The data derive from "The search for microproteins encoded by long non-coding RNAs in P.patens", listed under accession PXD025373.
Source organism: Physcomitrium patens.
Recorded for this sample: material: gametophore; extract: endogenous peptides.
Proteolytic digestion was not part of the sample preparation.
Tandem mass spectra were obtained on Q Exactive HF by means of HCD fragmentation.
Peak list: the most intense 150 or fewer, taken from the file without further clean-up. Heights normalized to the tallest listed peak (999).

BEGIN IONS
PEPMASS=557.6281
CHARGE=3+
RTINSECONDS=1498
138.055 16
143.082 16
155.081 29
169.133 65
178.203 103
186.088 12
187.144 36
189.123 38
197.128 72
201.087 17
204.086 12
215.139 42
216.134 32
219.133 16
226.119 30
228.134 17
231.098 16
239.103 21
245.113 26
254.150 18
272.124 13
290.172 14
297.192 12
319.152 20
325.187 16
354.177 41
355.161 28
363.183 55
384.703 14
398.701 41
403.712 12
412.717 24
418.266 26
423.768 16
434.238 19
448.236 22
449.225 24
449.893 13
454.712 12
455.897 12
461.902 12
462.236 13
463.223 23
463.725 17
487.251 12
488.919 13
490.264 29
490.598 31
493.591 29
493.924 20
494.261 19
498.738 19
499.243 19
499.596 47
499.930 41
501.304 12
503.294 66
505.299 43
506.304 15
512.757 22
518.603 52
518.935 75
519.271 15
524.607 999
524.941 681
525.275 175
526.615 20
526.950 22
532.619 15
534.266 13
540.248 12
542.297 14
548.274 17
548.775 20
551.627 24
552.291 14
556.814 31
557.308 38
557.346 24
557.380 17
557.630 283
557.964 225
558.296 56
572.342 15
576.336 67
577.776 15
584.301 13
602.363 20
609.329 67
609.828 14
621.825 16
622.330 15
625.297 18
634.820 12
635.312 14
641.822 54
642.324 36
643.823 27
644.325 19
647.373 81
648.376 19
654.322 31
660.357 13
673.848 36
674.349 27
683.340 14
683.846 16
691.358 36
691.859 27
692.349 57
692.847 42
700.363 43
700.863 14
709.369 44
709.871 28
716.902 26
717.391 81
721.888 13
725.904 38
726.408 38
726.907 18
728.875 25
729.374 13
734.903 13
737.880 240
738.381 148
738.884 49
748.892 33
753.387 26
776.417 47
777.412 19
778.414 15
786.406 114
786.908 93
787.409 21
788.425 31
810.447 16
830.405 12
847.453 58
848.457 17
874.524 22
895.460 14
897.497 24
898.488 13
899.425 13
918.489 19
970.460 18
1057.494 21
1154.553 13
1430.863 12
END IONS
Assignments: y2+ 189.123, y3+ 290.172, y4+ 418.266, y5+ 505.299, y6+ 576.336, y7+ 647.373, y8+ 776.417, y9+ 847.453, y10+ 918.489, y13++ 609.329, y14++ 673.848, y15++ 709.369, y16++ 737.880, y17++ 786.406, y17+++ 524.607, b2+ 197.128, b3+ 254.150, b4+ 325.187, b7+ 625.297, b8+ 753.387, b9++ 412.717, b10+ 895.460, b10++ 448.236, b11++ 512.757, b12++ 548.274, b15++ 691.358, y15-H2O++ 700.363, y16-H2O++ 728.875, b9-H2O++ 403.712, a2+ 169.133, a4+ 297.192, prec-H2O+++ 551.627, prec+++ 557.630, int PGA 226.119, int AAE 272.124, int PGAE 355.161, y5+ isotope 506.304, y17+++ isotope 524.941, y17+++ 2nd isotope 525.275, b12++ isotope 548.775, prec+++ isotope 557.964, prec+++ 2nd isotope 558.296, y13++ isotope 609.828, y7+ isotope 648.376, y14++ isotope 674.349, b15++ isotope 691.859, y15-H2O++ isotope 700.863, y15++ isotope 709.871, y16-H2O++ isotope 729.374, y16++ isotope 738.381, y16++ 2nd isotope 738.884, y17++ isotope 786.908, y17++ 2nd isotope 787.409, y9+ isotope 848.457
Shortlist: {"VPGAEGNKAAEAASKTLG": "99%"}
Modifications: none
Calculated monoisotopic mass: 1669.8635 Da
Precursor mass error: -0.6 ppm
Bond coverage: 15 of 17
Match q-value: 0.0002
Protein match: Uncharacterized protein (LOC112277050, A0A7I4CL31)
Location: 151-168
Organism: Physcomitrium patens
Neutral mass: 1669.862 Da
Order not fixed by the main ion series: G6-N7, L17-G18